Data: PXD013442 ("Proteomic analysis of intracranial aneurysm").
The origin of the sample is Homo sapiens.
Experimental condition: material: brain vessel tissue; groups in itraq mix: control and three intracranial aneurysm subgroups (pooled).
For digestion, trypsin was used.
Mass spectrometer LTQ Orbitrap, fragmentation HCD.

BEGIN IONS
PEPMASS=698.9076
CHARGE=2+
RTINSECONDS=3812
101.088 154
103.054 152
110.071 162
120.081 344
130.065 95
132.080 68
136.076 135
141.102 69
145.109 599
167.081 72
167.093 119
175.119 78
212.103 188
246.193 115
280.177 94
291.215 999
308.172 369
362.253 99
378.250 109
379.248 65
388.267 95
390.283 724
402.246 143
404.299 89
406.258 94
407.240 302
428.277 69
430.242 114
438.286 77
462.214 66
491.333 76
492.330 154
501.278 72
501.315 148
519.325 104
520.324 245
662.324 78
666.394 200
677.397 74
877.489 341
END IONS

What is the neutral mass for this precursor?
First m/z − 1.00728, then × 2: 1395.801 Da.

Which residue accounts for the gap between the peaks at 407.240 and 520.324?
For a gap of 113.084, the match is leucine or isoleucine (L/I), with residue mass 113.084.

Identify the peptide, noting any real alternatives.
[+144.1021]-YVLPNFEVK[+144.1021] 0.99

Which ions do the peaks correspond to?
120.081 is immonium F, 136.076 is immonium Y, 145.109 is tag ion, 212.103 is int PN, 280.177 is a1, 291.215 is y1, 308.172 is b1, 379.248 is a2, 390.283 is y2, 407.240 is b2, 430.242 is y6-H2O 2+, 492.330 is a3, 501.315 is y3-H2O, 519.325 is y3, 520.324 is b3, 666.394 is y4, 877.489 is y6

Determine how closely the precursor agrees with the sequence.
The m/z calculates to 698.9076, so the error is +0.1 ppm.

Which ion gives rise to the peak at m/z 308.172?
The signal at m/z 308.172 is annotated b1: the first residue (Y), charge 1+.